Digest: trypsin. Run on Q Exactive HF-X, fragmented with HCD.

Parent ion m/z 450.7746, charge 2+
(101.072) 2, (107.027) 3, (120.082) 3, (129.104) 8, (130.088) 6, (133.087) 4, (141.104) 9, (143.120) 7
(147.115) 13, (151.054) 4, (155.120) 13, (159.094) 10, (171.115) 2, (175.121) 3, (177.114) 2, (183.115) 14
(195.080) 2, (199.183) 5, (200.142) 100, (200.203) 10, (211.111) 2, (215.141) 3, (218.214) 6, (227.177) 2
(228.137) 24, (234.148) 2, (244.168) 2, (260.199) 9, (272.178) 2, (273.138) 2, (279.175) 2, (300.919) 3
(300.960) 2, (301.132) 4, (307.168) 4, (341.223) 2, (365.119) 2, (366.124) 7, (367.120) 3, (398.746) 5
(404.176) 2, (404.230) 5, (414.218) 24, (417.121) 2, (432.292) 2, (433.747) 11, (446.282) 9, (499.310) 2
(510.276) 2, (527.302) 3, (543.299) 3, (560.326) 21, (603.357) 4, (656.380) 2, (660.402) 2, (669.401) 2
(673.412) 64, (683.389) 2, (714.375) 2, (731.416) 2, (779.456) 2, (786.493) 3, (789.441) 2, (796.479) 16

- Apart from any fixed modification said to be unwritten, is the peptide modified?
  No reportable modification.

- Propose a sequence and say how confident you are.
  NILNWLK
Probability: 99%

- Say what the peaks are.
  a2 (200.142), y5 (673.412), int LNW (414.218), b2 (228.137), y4 (560.326), y1 (147.115), Imm-W (159.094), y2 (260.199), y3 (446.282), y1-18 (129.104), y1-17 (130.088), int IL-28 (199.183), int NW (301.132), y6 (786.493), int ILNW (527.302), y4-17 (543.299), b3 (341.223), int NW-28 (273.138), int IL (227.177), y5-17 (656.380), b2-17 (211.111)

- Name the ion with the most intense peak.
  Ion: a2. m/z: 200.142. Corresponds to the first 2 residues (NI), charge 1+, minus CO.

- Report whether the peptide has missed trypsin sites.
  No missed cleavages.

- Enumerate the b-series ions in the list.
  b2 and b3.